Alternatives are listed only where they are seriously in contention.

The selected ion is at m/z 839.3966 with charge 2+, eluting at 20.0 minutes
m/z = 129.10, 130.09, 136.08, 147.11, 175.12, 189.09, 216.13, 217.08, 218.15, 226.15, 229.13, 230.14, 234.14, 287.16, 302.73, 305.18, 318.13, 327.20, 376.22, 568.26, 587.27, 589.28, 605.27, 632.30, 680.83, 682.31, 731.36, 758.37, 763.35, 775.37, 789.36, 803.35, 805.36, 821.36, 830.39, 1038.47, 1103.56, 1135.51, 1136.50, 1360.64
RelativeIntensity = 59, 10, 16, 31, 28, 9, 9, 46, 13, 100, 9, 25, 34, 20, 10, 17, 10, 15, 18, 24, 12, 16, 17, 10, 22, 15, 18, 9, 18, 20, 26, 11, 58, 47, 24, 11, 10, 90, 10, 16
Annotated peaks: y1 at 147.11 | y2 at 234.14 | y3 at 305.18 | y4 at 376.22 | y10 at 1038.47 | y11 at 1135.51 | y11 2+ at 568.26 | y12 2+ at 632.30 | y13 at 1360.64 | y13 2+ at 680.83 | y14 2+ at 731.36 | b2 at 217.08 | b3 at 318.13 | b11 2+ at 587.27 | y1-H2O at 129.10 | y1-NH3 at 130.09 | y2-H2O at 216.13 | y8-NH3 at 763.35 | a2 at 189.09 | prec-H2O 2+ at 830.39 | PK internal at 226.15 | TPK internal at 327.20
Rank 1: SETPKPEETSSEAASK
Certainty: confident
Runners-up: none
Modifications: none | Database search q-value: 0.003 | Species: Caenorhabditis elegans | Stretches of unproven order: S1-E2, E7-S11

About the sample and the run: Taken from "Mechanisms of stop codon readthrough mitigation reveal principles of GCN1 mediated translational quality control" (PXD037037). Species in the dataset: Caenorhabditis elegans and Homo sapiens. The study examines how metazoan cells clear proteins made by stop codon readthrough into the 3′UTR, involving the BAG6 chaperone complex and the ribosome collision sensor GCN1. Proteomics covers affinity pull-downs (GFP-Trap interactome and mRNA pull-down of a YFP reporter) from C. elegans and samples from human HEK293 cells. The digest was prepared with trypsin. Instrument: Q Exactive HF; fragmentation: HCD.